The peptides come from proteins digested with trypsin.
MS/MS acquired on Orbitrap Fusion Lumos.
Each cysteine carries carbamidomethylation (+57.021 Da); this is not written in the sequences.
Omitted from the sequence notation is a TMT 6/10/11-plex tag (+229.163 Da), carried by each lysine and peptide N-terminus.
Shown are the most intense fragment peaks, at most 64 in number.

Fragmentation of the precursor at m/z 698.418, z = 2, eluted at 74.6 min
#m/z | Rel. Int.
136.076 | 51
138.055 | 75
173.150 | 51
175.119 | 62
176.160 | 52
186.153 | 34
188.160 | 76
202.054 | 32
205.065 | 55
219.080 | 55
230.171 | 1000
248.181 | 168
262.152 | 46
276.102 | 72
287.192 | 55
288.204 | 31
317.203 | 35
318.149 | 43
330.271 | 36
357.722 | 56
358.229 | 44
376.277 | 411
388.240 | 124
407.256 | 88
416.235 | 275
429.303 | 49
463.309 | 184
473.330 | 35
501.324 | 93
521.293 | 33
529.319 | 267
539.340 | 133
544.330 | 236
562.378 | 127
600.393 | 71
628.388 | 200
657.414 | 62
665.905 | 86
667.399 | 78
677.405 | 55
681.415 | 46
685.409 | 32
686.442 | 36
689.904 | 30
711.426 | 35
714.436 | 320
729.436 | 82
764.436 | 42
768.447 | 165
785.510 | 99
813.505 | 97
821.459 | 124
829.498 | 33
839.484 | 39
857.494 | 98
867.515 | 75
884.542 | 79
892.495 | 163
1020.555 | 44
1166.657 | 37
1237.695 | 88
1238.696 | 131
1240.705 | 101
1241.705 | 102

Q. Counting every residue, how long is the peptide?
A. Residue count: 8.

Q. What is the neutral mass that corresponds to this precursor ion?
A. The expression (m/z − 1.00728) × 2 evaluates to 1394.821 Da.

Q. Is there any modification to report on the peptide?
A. No, none.

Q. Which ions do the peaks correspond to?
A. y1 +K at 376.28 | y2 +Y at 539.34 | y3 +Q at 667.40 | y4 +T at 768.45 | y5 +V at 867.52 | b1 +G at 287.19 | b2 +E at 416.24 | b3 +L at 529.32 | b4 +V at 628.39 | b5 +T at 729.44 | b6 +Q at 857.49 | b7 +Y at 1020.56 | b5-H2O at 711.43 | b6-H2O at 839.48 | a2 at 388.24 | a3 at 501.32 | a4 at 600.39 | a6 at 829.50 | parent-NH3++ at 689.90 | immonium Y at 136.08 | cleaved tag at 230.17

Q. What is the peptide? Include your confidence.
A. GELVTQYK (99%)

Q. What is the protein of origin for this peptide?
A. Diacylglycerol kinase gamma (Dgkg, Q91WG7), residues 415 to 422.

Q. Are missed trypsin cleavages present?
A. None.

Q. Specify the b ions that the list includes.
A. b1, b2, b3, b4, b5, b6 and b7.